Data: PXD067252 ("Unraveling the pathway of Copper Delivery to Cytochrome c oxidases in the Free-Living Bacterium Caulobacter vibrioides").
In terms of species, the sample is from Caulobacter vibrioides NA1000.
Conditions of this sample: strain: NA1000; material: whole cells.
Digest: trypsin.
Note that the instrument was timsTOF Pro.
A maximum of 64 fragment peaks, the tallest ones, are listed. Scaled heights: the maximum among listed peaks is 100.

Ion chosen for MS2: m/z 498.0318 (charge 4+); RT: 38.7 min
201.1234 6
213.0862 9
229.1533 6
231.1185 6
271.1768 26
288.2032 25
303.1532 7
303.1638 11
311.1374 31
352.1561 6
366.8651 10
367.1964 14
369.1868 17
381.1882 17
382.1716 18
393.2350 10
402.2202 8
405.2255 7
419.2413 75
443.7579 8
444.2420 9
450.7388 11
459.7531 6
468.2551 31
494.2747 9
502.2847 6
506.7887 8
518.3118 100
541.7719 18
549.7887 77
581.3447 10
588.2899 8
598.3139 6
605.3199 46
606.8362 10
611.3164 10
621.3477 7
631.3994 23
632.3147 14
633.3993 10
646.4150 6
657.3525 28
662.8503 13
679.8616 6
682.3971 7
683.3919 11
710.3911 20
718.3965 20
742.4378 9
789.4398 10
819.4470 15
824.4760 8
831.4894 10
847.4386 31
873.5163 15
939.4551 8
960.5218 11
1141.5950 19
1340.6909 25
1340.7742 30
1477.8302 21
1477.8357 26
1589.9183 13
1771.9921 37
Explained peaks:
| m/z | ion |
|---|---|
| 288.2032 | y2 |
| 419.2413 | y3 |
| 518.3118 | y4 |
| 631.3994 | y5 |
| 873.5163 | y7 |
| 621.3477 | y10++ |
| 1340.7742 | y11 |
| 1477.8302 | y12 |
| 831.4894 | y14++ |
| 679.8616 | b12++ |
| 271.1768 | y2-NH3 |
| 402.2202 | y3-NH3 |
| 742.4378 | y6-H2O |
| 1771.9921 | y15-H2O |
| 311.1374 | b3-NH3 |
| 381.1882 | b4-H2O |
| 382.1716 | b4-NH3 |
| 494.2747 | b5-H2O |
| 632.3147 | b6-NH3 |
| 443.7579 | b8-H2O++ |
| 444.2420 | b8-NH3++ |
| 549.7887 | b10-H2O++ |
| 606.8362 | b11-NH3++ |
| 1340.6909 | b12-H2O |
| 213.0862 | internal-PD |
| 231.1185 | internal-VM |
| 369.1868 | internal-RPD |
| 393.2350 | internal-HVR |
| 468.2551 | internal-VRPD |
Possible sequences:
1. QAQALHVRPDLEIVMLR: near certain, 99%
Mods: none | Elemental formula: C87H149N27O24S | Monoisotopic mass: 1988.0989 Da | Mass error: -0.4 ppm | Backbone bonds with an ion: 9 of 16 | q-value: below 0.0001 | Species: Caulobacter vibrioides